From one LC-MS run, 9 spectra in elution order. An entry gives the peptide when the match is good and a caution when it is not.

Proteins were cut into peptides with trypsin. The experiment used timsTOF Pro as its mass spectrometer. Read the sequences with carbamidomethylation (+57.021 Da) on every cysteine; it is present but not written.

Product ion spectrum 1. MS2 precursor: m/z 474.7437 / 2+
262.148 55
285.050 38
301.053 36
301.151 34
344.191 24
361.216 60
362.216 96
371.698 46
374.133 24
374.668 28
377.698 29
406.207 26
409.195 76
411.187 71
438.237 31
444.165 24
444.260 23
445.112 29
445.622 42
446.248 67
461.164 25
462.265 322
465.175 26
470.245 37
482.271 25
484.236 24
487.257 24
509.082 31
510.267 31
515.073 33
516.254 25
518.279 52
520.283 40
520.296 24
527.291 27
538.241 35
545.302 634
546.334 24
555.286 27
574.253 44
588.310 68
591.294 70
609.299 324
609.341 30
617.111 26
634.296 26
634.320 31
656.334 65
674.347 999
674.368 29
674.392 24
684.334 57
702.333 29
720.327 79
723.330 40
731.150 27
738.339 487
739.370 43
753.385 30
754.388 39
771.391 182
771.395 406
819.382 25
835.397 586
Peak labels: 262.148 = y2 +SR | 361.216 = y3 +V | 462.265 = y4 +T | 609.299 = y5 +M[Oxidation] | 738.339 = y6 +E | 835.397 = y7 +P | 344.191 = y3-NH3 | 444.260 = y4-H2O | 545.302 = y5-CH4SO | 591.294 = y5-H2O | 674.347 = y6-CH4SO | 720.327 = y6-H2O | 771.395 = y7-CH4SO | 409.195 = y7-H2O 2+ | 374.133 = int(PEM[Oxidation]) | 574.253 = int(PEM[Oxidation]TV)
Possible sequences: {"IPEM[Oxidation]TVSR": "98%"}
Measured neutral mass: 947.473 Da

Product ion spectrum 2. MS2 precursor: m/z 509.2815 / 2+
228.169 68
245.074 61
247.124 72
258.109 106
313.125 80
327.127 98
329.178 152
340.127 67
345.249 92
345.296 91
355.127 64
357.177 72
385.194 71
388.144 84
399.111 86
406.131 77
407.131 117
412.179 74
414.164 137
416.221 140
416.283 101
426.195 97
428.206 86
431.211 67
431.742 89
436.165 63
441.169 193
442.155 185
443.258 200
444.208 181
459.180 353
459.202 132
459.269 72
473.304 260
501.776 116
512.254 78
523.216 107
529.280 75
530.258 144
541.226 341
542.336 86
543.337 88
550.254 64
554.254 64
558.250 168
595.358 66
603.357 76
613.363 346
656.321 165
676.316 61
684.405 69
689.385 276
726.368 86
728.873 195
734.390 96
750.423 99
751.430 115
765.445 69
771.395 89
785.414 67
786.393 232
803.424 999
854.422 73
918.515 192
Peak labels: 345.249 = y3 +VVK | 416.283 = y4 +A | 473.304 = y5 +G | 689.385 = y7 +SE | 803.424 = y8 +N | 329.178 = b3 +TLN | 416.221 = b4 +S | 228.169 = y2-H2O | 785.414 = y8-H2O | 786.393 = y8-NH3 | 854.422 = b9-NH3 | 258.109 = int(EGA) | 357.177 = int(EGAV) | 388.144 = int(NSEG) | 444.208 = int(LNSE)
Possible sequences: {"TLNSEGAVVK": "95%"}
Measured neutral mass: 1016.548 Da

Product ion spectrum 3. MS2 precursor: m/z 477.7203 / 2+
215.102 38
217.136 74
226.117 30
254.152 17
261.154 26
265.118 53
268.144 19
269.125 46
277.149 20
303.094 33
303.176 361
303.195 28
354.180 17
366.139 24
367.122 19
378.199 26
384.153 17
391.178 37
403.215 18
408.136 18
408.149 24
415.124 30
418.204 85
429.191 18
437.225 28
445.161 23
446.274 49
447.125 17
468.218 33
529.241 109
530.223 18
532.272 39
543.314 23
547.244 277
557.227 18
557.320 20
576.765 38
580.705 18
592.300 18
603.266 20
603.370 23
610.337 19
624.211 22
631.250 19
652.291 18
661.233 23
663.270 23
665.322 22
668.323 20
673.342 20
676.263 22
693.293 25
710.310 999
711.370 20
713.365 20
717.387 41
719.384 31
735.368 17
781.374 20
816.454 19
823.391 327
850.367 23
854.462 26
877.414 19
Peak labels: 303.176 = y2 +QR | 418.204 = y3 +D | 547.244 = y4 +E | 710.310 = y5 +Y | 823.391 = y6 +L | 529.241 = y4-H2O | 530.223 = y4-NH3 | 265.118 = y4-H2O 2+ | 217.136 = a2 | 408.136 = int(YED)
Possible sequences: {"MLYEDQR": "95%"}
Measured neutral mass: 953.426 Da

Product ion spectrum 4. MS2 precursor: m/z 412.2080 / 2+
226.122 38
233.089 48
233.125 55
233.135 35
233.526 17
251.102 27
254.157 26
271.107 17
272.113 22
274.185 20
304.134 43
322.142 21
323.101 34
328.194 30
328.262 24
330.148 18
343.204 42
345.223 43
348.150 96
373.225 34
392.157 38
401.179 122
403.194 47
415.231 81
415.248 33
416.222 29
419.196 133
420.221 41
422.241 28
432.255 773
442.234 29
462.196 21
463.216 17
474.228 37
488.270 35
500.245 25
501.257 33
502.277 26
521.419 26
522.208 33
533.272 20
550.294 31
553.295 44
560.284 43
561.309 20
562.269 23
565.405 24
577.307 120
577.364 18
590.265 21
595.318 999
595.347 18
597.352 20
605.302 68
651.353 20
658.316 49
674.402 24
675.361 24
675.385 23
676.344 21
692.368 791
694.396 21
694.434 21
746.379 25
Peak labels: 274.185 = y2 +VR | 345.223 = y3 +A | 432.255 = y4 +S | 595.318 = y5 +Y | 692.368 = y6 +P | 392.157 = b3 +MPY | 328.194 = y3-NH3 | 415.231 = y4-NH3 | 577.307 = y5-H2O | 233.089 = int(YS-H2O) | 251.102 = int(YS)
Possible sequences: {"MPYSAVR": "85%"}
Measured neutral mass: 822.401 Da

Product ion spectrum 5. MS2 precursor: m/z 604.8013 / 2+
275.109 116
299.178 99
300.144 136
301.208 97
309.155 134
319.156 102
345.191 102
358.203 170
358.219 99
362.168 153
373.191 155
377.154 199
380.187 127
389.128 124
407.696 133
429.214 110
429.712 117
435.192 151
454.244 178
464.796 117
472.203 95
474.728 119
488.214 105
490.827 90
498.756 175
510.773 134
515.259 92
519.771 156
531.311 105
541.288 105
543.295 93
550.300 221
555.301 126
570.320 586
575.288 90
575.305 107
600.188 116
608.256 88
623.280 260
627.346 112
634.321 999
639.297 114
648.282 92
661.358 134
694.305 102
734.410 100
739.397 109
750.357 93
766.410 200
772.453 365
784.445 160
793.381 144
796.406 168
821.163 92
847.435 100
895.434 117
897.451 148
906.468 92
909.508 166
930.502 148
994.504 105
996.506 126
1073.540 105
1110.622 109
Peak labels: 634.321 = y5 | 847.435 = y7 +NV | 994.504 = y8 +F | 362.168 = b3 +VDF | 575.288 = b5 +NV | 309.155 = y5-NH3 2+ | 930.502 = y8-CH4SO
Possible sequences: {"VDFNVPM[Oxidation]KDK": "25%"}
Measured neutral mass: 1207.588 Da

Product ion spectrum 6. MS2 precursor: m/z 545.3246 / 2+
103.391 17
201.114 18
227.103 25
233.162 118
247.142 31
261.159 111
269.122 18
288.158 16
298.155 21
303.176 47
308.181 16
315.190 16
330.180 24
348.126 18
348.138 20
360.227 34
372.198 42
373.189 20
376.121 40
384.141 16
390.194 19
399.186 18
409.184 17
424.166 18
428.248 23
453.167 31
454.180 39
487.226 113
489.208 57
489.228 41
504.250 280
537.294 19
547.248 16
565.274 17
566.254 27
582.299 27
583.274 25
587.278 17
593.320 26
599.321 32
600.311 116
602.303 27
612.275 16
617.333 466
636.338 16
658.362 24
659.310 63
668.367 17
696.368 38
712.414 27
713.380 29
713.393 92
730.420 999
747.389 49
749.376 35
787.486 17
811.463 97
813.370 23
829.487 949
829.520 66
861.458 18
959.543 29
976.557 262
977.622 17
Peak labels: 303.176 = y2 +QR | 504.250 = y4 +NS | 617.333 = y5 +L | 730.420 = y6 +L | 829.487 = y7 +V | 976.557 = y8 +F | 261.159 = b2 +IF | 360.227 = b3 +V | 372.198 = y3-H2O | 487.226 = y4-NH3 | 599.321 = y5-H2O | 600.311 = y5-NH3 | 712.414 = y6-H2O | 713.393 = y6-NH3 | 233.162 = a2 | 247.142 = int(FV) | 428.248 = int(LLNS)
Possible sequences: {"IFVLLNSQR": "98%"}
Measured neutral mass: 1088.635 Da

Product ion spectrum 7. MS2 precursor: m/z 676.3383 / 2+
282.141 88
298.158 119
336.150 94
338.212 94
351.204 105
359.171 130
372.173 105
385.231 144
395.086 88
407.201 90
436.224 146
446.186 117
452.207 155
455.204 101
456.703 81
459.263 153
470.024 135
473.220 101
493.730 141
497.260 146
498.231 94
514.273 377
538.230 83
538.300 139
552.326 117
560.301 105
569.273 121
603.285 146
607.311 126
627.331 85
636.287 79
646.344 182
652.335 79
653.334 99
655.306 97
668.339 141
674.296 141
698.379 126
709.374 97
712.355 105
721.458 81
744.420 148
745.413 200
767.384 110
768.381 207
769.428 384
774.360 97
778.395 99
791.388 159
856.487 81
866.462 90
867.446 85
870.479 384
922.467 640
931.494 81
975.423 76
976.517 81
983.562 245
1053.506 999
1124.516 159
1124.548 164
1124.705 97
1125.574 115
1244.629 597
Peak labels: 652.335 = y6 | 922.467 = y9 +GVN | 1053.506 = y10 +M | 1124.548 = y11 +A | 282.141 = b3-NH3 | 569.273 = b6-NH3
Possible sequences: {"NLAMGVNLSSMSK": "85%"}
Measured neutral mass: 1350.662 Da

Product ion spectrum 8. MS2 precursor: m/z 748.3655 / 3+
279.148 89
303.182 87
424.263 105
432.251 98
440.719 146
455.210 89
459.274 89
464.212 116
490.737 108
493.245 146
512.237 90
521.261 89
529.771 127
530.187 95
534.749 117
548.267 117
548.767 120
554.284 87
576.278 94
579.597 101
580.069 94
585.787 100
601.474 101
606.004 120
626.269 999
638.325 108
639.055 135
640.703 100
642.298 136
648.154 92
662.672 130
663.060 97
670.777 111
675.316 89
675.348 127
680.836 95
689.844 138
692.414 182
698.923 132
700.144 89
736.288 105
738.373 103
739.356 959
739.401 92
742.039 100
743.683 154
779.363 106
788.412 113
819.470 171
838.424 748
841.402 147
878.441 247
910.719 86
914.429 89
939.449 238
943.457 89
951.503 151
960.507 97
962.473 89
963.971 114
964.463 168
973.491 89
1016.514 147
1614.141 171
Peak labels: 303.182 = y2 +QR | 626.269 = y4 +YC | 739.356 = y5 +L | 838.424 = y6 +V | 493.245 = y7 2+ +F | 962.473 = y16 2+ | 512.237 = int(PGLED)
Possible sequences: {"YGVPKPGLEDSDFVLYCQR": "90%"}
Measured neutral mass: 2242.075 Da

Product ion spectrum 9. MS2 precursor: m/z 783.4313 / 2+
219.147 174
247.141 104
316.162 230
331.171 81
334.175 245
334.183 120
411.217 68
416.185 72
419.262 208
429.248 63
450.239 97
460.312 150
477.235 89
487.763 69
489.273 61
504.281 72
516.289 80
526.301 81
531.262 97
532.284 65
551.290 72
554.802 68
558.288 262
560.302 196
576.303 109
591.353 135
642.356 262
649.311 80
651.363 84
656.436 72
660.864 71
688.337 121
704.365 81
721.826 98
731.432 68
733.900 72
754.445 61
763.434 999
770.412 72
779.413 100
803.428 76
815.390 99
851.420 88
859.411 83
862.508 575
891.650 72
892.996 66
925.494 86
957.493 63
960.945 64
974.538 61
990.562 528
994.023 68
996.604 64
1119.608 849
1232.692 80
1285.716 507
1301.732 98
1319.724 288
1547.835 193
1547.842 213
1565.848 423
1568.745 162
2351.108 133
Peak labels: 460.312 = y4 | 591.353 = y5 +M | 763.434 = y7 +TA | 862.508 = y8 +V | 990.562 = y9 +Q | 1119.608 = y10 +E | 560.302 = y10 2+ | 1232.692 = y11 +I | 1319.724 = y12 +S | 733.900 = y13 2+ +F | 247.141 = b2 +VF | 334.175 = b3 +S | 576.303 = b5 +IE | 704.365 = b6 +Q | 803.428 = b7 +V | 651.363 = y12-H2O 2+ | 316.162 = b3-H2O | 429.248 = b4-H2O | 558.288 = b5-H2O | 219.147 = a2 | 477.235 = int(FSIE)
Possible sequences: {"VFSIEQVTAMLLSK": "99%"}
Measured neutral mass: 1564.848 Da